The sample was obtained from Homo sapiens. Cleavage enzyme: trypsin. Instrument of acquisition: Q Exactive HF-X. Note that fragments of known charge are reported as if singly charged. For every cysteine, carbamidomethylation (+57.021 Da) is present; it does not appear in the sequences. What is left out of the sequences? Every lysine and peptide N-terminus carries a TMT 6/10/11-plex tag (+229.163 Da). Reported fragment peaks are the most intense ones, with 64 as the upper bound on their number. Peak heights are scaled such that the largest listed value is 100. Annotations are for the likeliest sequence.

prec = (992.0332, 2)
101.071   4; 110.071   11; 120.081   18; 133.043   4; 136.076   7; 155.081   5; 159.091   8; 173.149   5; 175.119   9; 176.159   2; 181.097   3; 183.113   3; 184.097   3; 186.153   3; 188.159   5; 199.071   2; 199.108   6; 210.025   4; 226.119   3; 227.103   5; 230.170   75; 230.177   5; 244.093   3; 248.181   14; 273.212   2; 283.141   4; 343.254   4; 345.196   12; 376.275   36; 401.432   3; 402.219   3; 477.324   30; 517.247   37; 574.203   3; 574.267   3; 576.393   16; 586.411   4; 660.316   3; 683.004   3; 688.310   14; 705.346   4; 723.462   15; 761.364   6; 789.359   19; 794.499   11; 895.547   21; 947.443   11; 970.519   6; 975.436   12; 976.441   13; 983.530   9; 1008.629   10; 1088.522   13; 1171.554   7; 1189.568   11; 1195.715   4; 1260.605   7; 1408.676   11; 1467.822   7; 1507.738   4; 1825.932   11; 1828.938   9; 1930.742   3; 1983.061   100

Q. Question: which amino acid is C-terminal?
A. Residue: lysine (K).

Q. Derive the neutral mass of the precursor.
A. In daltons, 1982.052, from (m/z − 1.00728) × 2.

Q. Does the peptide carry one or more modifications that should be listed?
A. Yes. What should be reported: deamidation on N3.

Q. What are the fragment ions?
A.
- y1 +K, 376.275
- y2 +T, 477.324
- y3 +V, 576.393
- y4 +F, 723.462
- y5 +A, 794.499
- y6 +T, 895.547
- y7 +L, 1008.629
- b1 +D, 345.196
- b2 +G, 402.219
- b3 +N[Deamidated], 517.247
- b4 +G, 574.267
- b5 +N, 688.310
- b6 +T, 789.359
- b7 +W, 975.436
- b8 +L, 1088.522
- b9 +T, 1189.568
- b10 +A, 1260.605
- b9-H2O, 1171.554
- a5, 660.316
- a6, 761.364
- a7, 947.443
- p, 1983.061
- imm F, 120.081
- imm W, 159.091
- whole tag, 230.170
- b7 isotope, 976.441

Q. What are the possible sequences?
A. DGN[Deamidated]GNTWLTAFVTK [almost certain]

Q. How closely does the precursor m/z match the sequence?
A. Error +0.2 ppm vs. calculated m/z 992.0330.

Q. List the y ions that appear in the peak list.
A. y1, y2, y3, y4, y5, y6 and y7.

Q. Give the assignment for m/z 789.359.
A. The signal at m/z 789.359 corresponds to b6, namely the first 6 residues (DGNGNT), charge 1+.